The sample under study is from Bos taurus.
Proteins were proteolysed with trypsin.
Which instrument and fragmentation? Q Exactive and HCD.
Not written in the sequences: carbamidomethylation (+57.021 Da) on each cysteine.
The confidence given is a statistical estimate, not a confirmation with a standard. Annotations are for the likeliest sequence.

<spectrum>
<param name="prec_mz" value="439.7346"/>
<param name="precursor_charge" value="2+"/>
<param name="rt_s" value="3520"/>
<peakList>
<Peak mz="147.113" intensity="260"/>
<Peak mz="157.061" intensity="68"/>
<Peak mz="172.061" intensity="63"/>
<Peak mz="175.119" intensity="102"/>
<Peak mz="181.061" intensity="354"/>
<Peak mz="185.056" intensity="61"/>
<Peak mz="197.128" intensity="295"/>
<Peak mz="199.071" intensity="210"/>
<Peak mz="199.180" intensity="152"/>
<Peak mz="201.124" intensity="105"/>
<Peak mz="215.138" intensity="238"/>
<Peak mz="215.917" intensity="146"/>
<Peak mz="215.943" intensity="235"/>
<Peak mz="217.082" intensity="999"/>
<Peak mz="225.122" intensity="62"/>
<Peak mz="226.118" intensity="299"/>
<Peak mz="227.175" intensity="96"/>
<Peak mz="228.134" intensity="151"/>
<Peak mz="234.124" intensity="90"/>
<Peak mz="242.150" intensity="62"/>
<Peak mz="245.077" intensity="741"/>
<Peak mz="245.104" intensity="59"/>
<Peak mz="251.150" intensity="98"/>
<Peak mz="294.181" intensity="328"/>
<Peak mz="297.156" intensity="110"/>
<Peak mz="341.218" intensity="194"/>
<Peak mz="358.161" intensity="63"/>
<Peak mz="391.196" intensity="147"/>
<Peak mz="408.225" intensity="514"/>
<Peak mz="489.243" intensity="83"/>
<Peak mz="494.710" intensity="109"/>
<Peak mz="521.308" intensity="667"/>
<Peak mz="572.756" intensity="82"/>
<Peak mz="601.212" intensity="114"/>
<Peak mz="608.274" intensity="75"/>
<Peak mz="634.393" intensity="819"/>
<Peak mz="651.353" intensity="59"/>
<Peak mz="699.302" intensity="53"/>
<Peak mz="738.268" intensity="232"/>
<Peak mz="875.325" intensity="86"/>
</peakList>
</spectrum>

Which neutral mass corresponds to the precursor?
877.455 Da, the result of (m/z minus 1.00728) times 2.

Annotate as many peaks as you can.
y1 147.113 | y2 294.181 | y3 408.225 | y4 521.308 | y5 634.393 | b2 245.077 | b3 358.161 | y3-NH3 391.196 | a2 217.082 | int. LI-CO 199.180 | int. LI 227.175 | int. IN 228.134 | int. LIN 341.218

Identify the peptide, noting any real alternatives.
DELINFK
Reliability: 99%
Other candidates: none close

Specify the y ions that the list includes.
y1, y2, y3, y4 and y5.